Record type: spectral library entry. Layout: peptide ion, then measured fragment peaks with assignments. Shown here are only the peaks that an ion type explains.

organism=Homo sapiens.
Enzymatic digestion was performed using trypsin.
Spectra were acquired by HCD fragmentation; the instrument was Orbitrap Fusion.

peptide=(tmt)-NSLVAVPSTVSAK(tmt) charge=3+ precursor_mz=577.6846
230.170/100 [whole tag]
268.129/26 [int. PST-H2O]
286.139/7 [int. PST]
344.214/8 [b1]
376.275/79 [y1]
431.244/16 [b2]
447.313/29 [y2]
516.328/9 [a3]
534.344/67 [y3]
544.327/39 [b3]
633.413/12 [y4]
643.395/57 [b4]
714.432/88 [b5]
734.459/12 [y5]
813.497/35 [b6]
918.542/17 [y7]
Assignment confidence: very strong, 99%

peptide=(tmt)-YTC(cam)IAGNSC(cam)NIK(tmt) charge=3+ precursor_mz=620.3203
133.043/22 [imm(C(cam))]
136.075/3 [imm(Y)]
172.071/5 [int. GN]
184.071/3 [int. NS-H2O]
202.082/9 [int. NS]
230.169/52 [whole tag]
241.093/4 [int. GNS-H2O]
248.070/5 [int. SC(cam)]
259.102/8 [int. GNS]
275.080/5 [int. C(cam)N]
330.140/4 [int. AGNS]
359.249/3 [y1-NH3]
362.110/3 [int. NSC(cam)]
365.237/5 [a1]
376.274/100 [y1]
393.232/14 [b1]
476.268/4 [b2-H2O]
489.358/32 [y2]
494.279/19 [b2]
586.373/10 [y3-NH3]
603.401/37 [y3]
626.314/17 [a3]
636.301/3 [b3-H2O]
654.310/79 [b3]
739.399/19 [a4]
746.406/4 [y4-NH3]
763.431/13 [y4]
767.395/41 [b4]
810.436/5 [a5]
838.431/30 [b5]
850.461/9 [y5]
895.452/23 [b6]
1004.500/3 [y7-NH3]
1009.498/8 [b7]
Assignment confidence: very strong, 99%

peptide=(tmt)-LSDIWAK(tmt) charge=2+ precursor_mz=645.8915
159.092/7 [imm(W)]
230.170/100 [whole tag]
315.258/21 [a1]
316.152/3 [int. SDI]
343.253/21 [b1]
376.275/29 [y1]
430.285/9 [b2]
447.312/35 [y2]
527.298/3 [b3-H2O]
545.312/89 [b3]
630.400/4 [a4]
633.390/31 [y3]
658.393/31 [b4]
746.477/23 [y4]
816.477/8 [a5]
844.481/18 [b5]
861.500/6 [y5]
915.509/8 [b6]
948.533/19 [y6]
Assignment confidence: very strong, 99%